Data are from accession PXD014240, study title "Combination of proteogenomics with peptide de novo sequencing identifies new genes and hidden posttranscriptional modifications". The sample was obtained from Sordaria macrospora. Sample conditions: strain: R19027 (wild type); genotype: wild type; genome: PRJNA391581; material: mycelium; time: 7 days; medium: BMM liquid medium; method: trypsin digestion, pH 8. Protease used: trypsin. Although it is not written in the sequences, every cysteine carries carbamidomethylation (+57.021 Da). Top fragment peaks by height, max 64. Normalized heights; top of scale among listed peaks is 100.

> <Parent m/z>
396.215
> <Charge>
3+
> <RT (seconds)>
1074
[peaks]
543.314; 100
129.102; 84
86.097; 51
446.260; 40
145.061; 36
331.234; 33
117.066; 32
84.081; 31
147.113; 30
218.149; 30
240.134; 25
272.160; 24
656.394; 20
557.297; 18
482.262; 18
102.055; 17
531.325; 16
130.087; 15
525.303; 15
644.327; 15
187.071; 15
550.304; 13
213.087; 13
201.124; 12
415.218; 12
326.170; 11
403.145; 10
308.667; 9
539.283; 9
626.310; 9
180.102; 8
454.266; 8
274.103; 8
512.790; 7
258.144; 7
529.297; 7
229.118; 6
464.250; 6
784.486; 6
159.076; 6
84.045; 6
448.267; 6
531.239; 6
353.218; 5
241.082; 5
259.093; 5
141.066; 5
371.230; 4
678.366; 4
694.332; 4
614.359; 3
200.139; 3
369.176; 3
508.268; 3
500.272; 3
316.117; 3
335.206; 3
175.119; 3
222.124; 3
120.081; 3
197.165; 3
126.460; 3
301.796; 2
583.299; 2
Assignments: {"y1": 147.113, "y2": 218.149, "y3": 331.234, "y4": 446.260, "y5": 543.314, "y5++": 272.160, "y6": 656.394, "y7": 784.486, "y10++": 550.304, "b2": 145.061, "b3": 274.103, "b4": 403.145, "b5": 531.239, "b6": 644.327, "y1-H2O": 129.102, "y1-NH3": 130.087, "y2-H2O": 200.139, "y2-NH3": 201.124, "y8-H2O++": 448.267, "y9-H2O++": 512.790, "b6-H2O": 626.310, "a2": 117.066, "int(GE-CO)": 159.076, "int(GE)": 187.071, "int(PN[Deamidated])": 213.087, "int(N[Deamidated]L)": 229.118, "int(EK-H2O)": 240.134, "int(EE-H2O)": 241.082, "int(EK)": 258.144, "int(EE)": 259.093, "int(LPN[Deamidated])": 326.170, "int(EKL-H2O)": 353.218, "int(EKL)": 371.230, "int(KLPN[Deamidated])": 454.266, "int(EEKL)": 500.272, "immonium E-H2O": 84.045, "immonium K-NH3": 84.081, "immonium L/I": 86.097, "immonium E": 102.055}
Candidates, best first: {"SGEEKLPN[Deamidated]LAK": 0.99}
Mods: deamidation on N8
Share of listed intensity explained: 82%
Bond coverage: 10 of 10
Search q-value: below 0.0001
Protein match: NmrA-like domain-containing protein (SMACR_07474, A0A8S8ZJ84)
Observed mass: 1185.623 Da